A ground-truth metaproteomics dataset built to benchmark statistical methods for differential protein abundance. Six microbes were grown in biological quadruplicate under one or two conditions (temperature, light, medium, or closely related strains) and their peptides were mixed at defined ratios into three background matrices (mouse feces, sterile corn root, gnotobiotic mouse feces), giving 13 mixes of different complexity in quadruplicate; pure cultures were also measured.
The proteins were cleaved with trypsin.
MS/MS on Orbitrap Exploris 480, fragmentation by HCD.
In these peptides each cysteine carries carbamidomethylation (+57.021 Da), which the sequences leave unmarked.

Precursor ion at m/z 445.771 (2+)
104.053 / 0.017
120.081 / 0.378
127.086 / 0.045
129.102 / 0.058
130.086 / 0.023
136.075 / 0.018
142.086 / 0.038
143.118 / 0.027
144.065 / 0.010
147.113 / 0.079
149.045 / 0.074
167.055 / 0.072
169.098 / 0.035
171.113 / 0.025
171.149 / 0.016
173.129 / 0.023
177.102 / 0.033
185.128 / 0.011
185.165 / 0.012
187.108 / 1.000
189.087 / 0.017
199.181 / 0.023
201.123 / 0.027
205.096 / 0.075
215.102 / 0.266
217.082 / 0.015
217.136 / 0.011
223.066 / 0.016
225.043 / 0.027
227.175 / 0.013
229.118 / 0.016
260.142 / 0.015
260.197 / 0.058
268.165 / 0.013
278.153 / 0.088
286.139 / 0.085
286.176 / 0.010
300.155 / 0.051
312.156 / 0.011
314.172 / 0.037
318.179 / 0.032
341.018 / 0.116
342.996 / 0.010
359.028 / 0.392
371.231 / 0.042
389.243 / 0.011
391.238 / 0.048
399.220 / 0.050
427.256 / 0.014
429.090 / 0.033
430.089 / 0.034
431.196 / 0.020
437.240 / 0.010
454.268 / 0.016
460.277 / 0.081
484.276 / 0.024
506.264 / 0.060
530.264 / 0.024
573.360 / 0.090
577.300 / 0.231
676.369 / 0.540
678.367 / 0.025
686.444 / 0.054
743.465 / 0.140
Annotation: [(147.113, "y1"), (260.197, "y2"), (389.243, "y3"), (460.277, "y4"), (573.360, "y5"), (686.444, "y6"), (743.465, "y7"), (205.096, "b2"), (318.179, "b3"), (129.102, "y1-H2O"), (130.086, "y1-NH3"), (371.231, "y3-H2O"), (177.102, "a2"), (427.256, "int(LIAE)"), (120.081, "immonium F")]
Rank 1: FGLIAEIK [confident]
Chemical formula: C43H71N9O11; Matched intensity: 24%; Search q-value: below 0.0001; Measured neutral mass: 889.527 Da; Stretches of unproven order: none
Probably co-isolated: DVVADLMK/2 at m/z 445.74, with b2 215.102, y2 278.153, b3 314.172, y3 391.238, y4 506.264, y5 577.300, y6 676.369